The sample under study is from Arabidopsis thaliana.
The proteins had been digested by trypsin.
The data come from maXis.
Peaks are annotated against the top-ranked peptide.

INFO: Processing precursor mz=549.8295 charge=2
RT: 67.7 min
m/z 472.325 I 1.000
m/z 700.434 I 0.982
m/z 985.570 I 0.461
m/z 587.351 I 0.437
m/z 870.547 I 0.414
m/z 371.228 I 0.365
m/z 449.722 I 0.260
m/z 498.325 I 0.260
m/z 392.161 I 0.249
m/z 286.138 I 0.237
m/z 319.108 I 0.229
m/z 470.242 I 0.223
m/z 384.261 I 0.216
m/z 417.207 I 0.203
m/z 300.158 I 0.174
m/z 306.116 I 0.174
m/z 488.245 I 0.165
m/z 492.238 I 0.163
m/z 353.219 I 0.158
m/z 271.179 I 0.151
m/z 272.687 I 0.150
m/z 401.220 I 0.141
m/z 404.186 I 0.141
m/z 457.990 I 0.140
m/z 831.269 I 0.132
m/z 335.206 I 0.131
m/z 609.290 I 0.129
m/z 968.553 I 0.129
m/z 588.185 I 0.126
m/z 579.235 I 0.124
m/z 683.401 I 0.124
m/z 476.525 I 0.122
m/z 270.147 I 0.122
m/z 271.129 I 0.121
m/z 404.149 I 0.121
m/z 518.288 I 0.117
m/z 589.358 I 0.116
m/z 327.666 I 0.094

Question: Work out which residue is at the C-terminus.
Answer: R = arginine.

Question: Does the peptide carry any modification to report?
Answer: Nope.

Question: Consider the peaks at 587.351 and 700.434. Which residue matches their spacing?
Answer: gap=113.083; residue=leucine or isoleucine (L/I); residue mass=113.084

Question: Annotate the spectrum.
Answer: y4 (472.325); y5 (587.351); y6 (700.434); y8 (870.547); y9 (985.570); b3 (286.138); y2-NH3 (271.179); y3-NH3 (384.261); y6-NH3 (683.401); y9-NH3 (968.553); int(LDA) (300.158)

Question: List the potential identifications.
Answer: IDGILDAILR - very strong

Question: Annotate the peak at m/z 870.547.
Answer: The peak at m/z 870.547 comes from y8, that is, the last 8 residues (GILDAILR), charge 1+.